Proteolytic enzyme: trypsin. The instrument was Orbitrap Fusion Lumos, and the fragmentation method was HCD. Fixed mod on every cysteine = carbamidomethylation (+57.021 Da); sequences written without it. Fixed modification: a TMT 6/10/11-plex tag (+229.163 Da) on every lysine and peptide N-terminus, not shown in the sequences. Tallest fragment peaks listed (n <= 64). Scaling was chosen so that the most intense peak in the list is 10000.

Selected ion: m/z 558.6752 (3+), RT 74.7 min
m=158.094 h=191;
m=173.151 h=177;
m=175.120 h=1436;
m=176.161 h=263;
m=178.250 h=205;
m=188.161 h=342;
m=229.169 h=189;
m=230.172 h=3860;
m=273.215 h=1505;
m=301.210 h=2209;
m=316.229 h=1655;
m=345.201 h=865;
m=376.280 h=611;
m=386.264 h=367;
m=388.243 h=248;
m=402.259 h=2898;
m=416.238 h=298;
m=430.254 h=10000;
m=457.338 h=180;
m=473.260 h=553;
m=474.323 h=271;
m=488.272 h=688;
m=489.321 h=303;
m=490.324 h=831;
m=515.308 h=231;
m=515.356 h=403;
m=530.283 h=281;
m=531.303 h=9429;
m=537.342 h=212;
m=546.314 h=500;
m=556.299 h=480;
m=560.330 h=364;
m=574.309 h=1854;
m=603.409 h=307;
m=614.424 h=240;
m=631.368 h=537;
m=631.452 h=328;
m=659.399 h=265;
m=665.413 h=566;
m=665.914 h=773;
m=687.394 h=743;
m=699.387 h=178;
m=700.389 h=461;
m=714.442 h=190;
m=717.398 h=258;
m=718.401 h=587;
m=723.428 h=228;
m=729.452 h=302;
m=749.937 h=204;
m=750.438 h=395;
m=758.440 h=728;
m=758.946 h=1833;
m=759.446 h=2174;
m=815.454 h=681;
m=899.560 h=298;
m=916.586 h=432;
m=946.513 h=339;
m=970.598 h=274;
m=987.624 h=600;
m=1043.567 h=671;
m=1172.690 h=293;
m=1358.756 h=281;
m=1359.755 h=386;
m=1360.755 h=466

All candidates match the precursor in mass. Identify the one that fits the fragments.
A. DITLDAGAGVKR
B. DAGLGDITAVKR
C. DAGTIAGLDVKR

Answer: C

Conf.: 99%
Assigned peaks: 158.094 (y_1-NH3) | 175.120 (y_1) | 230.172 (tag ion) | 316.229 (y_3 2+) | 345.201 (b_1) | 388.243 (a_2) | 416.238 (b_2) | 473.260 (b_3) | 515.356 (y_2-NH3) | 546.314 (a_4) | 556.299 (b_4-H2O) | 574.309 (b_4) | 614.424 (y_3-NH3) | 631.452 (y_3) | 659.399 (a_5) | 665.413 (y_11 2+) | 665.914 (y_11 2+ isotope) | 687.394 (b_5) | 729.452 (y_4-NH3) | 815.454 (b_7) | 899.560 (y_6-NH3) | 916.586 (y_6) | 970.598 (y_7-NH3) | 987.624 (y_7) | 1043.567 (b_9)